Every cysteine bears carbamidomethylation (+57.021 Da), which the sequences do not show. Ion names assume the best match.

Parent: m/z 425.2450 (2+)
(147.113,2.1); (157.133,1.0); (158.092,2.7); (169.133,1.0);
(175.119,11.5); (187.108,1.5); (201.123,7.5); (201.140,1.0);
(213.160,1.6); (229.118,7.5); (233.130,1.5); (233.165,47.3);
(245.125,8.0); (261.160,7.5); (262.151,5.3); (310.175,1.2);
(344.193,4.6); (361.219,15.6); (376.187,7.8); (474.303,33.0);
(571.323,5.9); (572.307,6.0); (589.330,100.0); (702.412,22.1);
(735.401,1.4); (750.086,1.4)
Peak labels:
y1-NH3	158.092
y1	175.119
VS internal	187.108
LD-CO internal	201.123
IV internal	213.160
LD internal	229.118
a2	233.165
y2-NH3	245.125
b2	261.160
y2	262.151
y3-NH3	344.193
y3	361.219
b3	376.187
y4	474.303
y5-H2O	571.323
y5-NH3	572.307
y5	589.330
y6	702.412
ID: FLDIVSR
Assignment confidence: confident
Modified residues: none
Theoretical neutral mass: 848.4756 Da
Observed mass: 848.475 Da

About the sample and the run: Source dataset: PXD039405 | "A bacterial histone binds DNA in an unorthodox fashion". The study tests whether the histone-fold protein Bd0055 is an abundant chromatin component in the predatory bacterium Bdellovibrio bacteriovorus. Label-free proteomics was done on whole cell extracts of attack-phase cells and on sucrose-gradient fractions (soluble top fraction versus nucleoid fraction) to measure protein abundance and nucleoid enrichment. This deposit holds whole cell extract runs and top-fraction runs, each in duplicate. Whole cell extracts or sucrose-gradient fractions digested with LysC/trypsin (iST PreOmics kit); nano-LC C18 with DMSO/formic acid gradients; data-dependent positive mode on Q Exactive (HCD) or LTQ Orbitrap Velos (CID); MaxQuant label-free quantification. Sample conditions: organism: Bdellovibrio bacteriovorus; material: cells; extract: whole cell extract; method: Q Exactive, HCD, 120 min gradient. Digested with trypsin. Fragmentation used: HCD.